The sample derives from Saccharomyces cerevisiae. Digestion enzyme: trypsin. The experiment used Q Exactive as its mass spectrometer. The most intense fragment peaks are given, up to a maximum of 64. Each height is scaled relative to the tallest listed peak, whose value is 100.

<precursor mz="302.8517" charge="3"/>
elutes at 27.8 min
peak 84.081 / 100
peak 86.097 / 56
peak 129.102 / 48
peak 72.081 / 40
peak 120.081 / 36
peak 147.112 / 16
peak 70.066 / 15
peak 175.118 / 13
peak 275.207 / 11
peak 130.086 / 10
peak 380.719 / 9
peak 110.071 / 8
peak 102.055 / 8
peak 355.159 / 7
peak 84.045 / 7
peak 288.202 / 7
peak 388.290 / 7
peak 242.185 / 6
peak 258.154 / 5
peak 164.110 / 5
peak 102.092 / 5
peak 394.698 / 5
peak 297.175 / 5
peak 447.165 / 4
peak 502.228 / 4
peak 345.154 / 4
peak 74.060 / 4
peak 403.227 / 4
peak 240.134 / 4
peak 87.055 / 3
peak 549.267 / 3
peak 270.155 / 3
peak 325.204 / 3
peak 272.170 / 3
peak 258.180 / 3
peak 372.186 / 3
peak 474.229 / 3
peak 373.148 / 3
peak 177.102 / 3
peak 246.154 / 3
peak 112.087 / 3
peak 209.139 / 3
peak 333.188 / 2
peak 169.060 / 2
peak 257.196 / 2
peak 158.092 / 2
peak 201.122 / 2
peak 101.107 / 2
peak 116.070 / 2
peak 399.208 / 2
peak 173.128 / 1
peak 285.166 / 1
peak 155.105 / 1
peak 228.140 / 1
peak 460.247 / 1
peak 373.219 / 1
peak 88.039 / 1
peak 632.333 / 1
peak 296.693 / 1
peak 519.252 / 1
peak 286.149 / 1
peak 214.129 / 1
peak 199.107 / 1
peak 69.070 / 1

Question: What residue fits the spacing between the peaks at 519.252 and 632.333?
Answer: Gap: 113.081 | Match: leucine or isoleucine (L/I) | Residue mass: 113.084

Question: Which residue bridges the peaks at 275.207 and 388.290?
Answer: The distance between the peaks is 113.083, which fits the residue mass of leucine or isoleucine (L/I), 113.084.

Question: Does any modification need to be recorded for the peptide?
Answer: No reportable modification.

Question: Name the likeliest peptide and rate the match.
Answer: KEGGFLKK [confident, 99%]

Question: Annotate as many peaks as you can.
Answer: y1++ (74.060), imm E-H2O (84.045), imm K-NH3 (84.081), imm L/I (86.097), a1 (101.107), imm E (102.055), imm F (120.081), y1-H2O (129.102), y1-NH3 (130.086), y1 (147.112), b2-H2O (240.134), y2-H2O (257.196), y2-NH3 (258.180), y2 (275.207), y5++ (296.693), prec-NH3+++ (297.175), y6++ (325.204), b4-NH3 (355.159), b4 (372.186), b7++ (380.719), y3 (388.290), b5-NH3 (502.228), b5 (519.252), b6 (632.333)

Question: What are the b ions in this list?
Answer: b4, b5, b6 and b7.

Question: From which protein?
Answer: Protein ZEO1 (ZEO1, Q08245), residues 96 to 103.